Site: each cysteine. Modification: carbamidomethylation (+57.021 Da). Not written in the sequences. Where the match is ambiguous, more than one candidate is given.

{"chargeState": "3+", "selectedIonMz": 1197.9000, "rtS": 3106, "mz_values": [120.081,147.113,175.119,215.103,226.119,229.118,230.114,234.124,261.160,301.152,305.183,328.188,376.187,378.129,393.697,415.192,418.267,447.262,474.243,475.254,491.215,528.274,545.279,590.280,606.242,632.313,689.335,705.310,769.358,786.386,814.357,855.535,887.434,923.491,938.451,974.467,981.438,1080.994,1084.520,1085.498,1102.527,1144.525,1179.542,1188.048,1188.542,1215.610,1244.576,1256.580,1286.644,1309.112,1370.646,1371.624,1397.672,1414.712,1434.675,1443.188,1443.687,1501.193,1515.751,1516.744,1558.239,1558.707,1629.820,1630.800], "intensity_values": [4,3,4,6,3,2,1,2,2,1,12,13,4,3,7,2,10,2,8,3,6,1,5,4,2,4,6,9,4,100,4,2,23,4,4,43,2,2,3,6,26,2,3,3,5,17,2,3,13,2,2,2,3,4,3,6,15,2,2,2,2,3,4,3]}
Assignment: [Acetyl]-KHTCRVDLFDDPCYINTQALQSTPGSAGNQR - 90%
PTMs: acetylation on the N-terminus
Chemical formula: C150H235N47O52S2
Calculated monoisotopic mass: 3590.6631 Da
Error: +4.2 ppm
Share of listed intensity explained: 74%
Bonds covered: 13 of 30
Protein match: SHC-transforming protein 4 (SHC4, Q6S5L8)
Protein positions: 452-482
Species: Homo sapiens
Residues whose order the peaks leave open: K1-N16, G28-Q30
What each peak is: Imm-F (120.081) | y1 (175.119) | VD internal (215.103) | DL internal (229.118) | TQ internal (230.114) | LF internal (261.160) | TQA internal (301.152) | VDL internal (328.188) | DLF internal (376.187) | FDD internal (378.129) | y8²⁺ (393.697) | NTQA internal (415.192) | y4 (474.243) | VDLF internal (475.254) | DLFD internal (491.215) | y5 (545.279) | y6 (632.313) | y7 (689.335) | y8-NH3 (769.358) | y8 (786.386) | y9 (887.434) | y10 (974.467) | y11-H2O (1084.520) | y11-NH3 (1085.498) | y11 (1102.527) | b18-H2O²⁺ (1144.525) | y22-H2O²⁺ (1188.048) | y22-NH3²⁺ (1188.542) | y12 (1215.610) | y13 (1286.644) | y14-NH3 (1397.672) | y14 (1414.712) | y15 (1515.751) | y15 M+1 (1516.744)

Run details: This one is from Homo sapiens. Fragmentation was carried out by HCD.